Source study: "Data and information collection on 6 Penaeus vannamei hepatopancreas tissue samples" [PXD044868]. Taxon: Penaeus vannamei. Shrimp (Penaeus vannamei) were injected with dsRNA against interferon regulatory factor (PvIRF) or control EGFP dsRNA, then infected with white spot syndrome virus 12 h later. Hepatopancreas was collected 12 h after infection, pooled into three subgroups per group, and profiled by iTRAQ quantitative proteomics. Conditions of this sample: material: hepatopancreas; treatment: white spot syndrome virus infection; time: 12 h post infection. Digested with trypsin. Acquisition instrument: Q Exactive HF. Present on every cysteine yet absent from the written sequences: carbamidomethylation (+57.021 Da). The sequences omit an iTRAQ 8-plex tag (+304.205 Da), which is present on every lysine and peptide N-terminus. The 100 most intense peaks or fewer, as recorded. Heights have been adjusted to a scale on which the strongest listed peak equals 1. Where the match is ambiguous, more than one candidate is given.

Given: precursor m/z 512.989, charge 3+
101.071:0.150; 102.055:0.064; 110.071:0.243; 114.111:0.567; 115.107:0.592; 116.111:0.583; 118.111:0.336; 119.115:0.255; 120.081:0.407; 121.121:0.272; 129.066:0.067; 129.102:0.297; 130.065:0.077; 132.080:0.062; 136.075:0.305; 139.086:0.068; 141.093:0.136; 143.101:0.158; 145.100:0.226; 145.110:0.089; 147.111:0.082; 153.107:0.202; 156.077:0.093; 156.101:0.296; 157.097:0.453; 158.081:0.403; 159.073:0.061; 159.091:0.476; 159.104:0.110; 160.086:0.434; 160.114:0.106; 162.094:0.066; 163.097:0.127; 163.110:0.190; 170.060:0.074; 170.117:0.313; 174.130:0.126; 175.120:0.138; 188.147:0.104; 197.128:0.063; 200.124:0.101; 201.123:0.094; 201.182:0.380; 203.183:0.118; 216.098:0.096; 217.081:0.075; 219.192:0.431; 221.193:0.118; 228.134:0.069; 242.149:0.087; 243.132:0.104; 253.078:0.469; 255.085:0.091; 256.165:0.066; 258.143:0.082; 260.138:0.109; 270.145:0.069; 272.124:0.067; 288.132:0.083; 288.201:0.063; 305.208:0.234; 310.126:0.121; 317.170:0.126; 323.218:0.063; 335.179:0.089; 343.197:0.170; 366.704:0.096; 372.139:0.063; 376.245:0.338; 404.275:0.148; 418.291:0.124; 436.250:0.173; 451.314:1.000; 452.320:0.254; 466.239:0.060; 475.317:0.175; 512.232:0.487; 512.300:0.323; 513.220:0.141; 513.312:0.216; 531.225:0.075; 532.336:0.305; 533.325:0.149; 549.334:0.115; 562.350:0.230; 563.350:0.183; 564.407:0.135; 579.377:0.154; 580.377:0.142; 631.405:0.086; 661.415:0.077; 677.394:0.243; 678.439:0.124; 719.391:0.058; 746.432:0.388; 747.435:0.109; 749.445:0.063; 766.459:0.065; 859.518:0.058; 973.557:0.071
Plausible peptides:
- AVGVDLNLK - 0.99
PTMs: only the fixed ones
Molecular formula: C55[13C]14H121N17[15N]2O19
Calculated monoisotopic mass: 1535.9497 Da
Share of listed intensity explained: 30%
Backbone bonds with an ion: 8 of 8
Measured neutral mass: 1535.945 Da
Fragment ions: 114.111 tag reporter, 115.107 tag reporter, 116.111 tag reporter, 118.111 tag reporter, 119.115 tag reporter, 121.121 tag reporter, 376.245 b1, 451.314 y1, 452.320 y1 isotope, 475.317 b2, 532.336 b3, 564.407 y2, 631.405 b4, 661.415 y3-NH3, 678.439 y3, 746.432 b5, 747.435 b5 isotope, 859.518 b6, 973.557 b7